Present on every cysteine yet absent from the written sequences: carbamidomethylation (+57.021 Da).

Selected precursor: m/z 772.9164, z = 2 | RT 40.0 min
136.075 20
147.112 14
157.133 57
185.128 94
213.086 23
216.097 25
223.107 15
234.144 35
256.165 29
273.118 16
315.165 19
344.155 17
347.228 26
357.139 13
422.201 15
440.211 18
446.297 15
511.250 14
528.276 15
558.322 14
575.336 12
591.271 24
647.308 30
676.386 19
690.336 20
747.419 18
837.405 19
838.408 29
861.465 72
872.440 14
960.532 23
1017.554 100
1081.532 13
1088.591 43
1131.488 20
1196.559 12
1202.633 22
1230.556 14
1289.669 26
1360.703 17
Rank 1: ALASNAGVNATEVISK
Chance of being right: 99%
Formula: C65H113N19O24
Calculated monoisotopic mass: 1543.8206 Da
Mass error: -1.5 ppm
Bond coverage: 14 of 15
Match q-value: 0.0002
Source protein: T-complex protein 1 subunit theta (LOC116290694, A0A6P8HB09)
Order not shown by the fragments: A1-L2
Fragment annotation: 147.112 y1, 234.144 y2, 347.228 y3, 446.297 y4, 575.336 y5, 676.386 y6, 747.419 y7, 861.465 y8, 960.532 y9, 1017.554 y10, 1088.591 y11, 1202.633 y12, 1289.669 y13, 1360.703 y14, 185.128 b2, 256.165 b3, 528.276 b6, 440.211 b5-NH3, 511.250 b6-NH3, 1081.532 b12-H2O, 157.133 a2, 273.118 int ASN, 344.155 int ASNA

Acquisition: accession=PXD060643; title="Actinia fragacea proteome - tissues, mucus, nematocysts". The material is from Actinia fragacea. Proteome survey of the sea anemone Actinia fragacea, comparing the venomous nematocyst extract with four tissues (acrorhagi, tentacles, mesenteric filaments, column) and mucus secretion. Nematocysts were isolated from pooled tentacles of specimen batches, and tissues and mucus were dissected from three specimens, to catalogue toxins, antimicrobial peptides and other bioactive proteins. The sample: material: nematocysts; extract: SDT buffer protein extract, trypsin digest. Peptides were produced with trypsin as the protease. Spectra were acquired on Q Exactive HF.